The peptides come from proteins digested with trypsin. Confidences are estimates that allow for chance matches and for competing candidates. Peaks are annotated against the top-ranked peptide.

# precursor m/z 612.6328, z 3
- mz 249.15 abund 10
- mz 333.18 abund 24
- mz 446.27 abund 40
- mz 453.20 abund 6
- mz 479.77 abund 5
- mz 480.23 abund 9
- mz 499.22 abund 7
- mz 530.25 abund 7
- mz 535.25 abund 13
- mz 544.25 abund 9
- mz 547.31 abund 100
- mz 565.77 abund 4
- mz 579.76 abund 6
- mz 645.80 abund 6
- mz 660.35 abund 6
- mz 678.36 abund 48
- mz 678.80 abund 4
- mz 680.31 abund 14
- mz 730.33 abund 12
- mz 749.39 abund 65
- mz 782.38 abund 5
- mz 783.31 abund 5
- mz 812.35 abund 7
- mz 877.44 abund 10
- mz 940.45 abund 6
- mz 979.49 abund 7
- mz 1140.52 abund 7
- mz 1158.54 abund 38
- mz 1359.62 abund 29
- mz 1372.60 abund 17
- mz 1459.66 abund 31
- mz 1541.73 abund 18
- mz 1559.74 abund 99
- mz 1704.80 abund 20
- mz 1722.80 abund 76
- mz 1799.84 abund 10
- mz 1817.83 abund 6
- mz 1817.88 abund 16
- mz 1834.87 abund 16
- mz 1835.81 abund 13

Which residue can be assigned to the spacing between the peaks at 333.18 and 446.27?
The peaks are 113.09 apart, matching leucine or isoleucine (L/I) with residue mass 113.08.

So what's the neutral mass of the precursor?
In daltons, 1834.877, from (m/z − 1.00728) × 3.

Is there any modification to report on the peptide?
No, nothing to report.

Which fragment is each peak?
a2+ 249.15
y3+ 333.18
y4+ 446.27
VTHD internal 453.20
b9-H2O++ 535.25
b9++ 544.25
y5+ 547.31
y6-H2O+ 660.35
y6+ 678.36
y12++ 680.31
y7+ 749.39
b8-H2O+ 940.45
y9+ 979.49
b10-H2O+ 1140.52
b10+ 1158.54
y12+ 1359.62
b12-H2O+ 1372.60
y14-H2O+ 1541.73
y14+ 1559.74
y15-H2O+ 1704.80
y15+ 1722.80

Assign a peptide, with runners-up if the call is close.
IYVTHDQTEAMTLGTR
Match confidence: 99%